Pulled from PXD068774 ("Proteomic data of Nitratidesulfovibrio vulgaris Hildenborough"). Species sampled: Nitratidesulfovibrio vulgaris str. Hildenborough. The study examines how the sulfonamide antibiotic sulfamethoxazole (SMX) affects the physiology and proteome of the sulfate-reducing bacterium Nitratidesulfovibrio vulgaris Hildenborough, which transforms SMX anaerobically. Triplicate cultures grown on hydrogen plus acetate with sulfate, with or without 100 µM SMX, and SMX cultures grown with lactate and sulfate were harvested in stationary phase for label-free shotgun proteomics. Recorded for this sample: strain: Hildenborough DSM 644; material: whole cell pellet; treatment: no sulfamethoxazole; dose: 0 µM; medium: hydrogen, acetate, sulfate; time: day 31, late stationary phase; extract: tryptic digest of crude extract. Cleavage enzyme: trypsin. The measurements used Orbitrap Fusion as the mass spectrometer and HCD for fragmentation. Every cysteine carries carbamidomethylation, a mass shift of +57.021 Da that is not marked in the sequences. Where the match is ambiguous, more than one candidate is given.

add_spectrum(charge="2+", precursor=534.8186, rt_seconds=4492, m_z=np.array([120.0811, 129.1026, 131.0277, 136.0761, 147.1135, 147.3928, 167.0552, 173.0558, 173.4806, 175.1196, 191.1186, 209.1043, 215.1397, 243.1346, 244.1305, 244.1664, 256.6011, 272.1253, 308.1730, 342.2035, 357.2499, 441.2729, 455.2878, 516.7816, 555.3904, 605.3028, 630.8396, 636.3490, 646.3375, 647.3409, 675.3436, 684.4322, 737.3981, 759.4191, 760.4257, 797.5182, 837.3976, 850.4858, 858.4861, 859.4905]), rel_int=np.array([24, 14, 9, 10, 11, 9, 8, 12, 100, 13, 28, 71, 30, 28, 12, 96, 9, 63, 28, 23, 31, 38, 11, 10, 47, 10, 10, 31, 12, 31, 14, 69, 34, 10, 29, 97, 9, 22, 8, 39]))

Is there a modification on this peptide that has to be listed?
No modifications to list.

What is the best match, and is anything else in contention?
DGVLEVVLPK (confidence 99%)

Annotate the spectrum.
mz,ion
147.1135,y1
244.1664,y2
357.2499,y3
555.3904,y5
684.4322,y6
797.5182,y7
173.0558,b2
272.1253,b3
129.1026,y1-H2O
244.1305,a3
342.2035,int. VLE
441.2729,int. VLEV

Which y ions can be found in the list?
y1, y2, y3, y5, y6 and y7.

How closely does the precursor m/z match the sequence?
Compared with the calculated m/z (534.8186), the error amounts to 0.0 ppm.

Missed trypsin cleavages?
No.

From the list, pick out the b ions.
b2 and b3.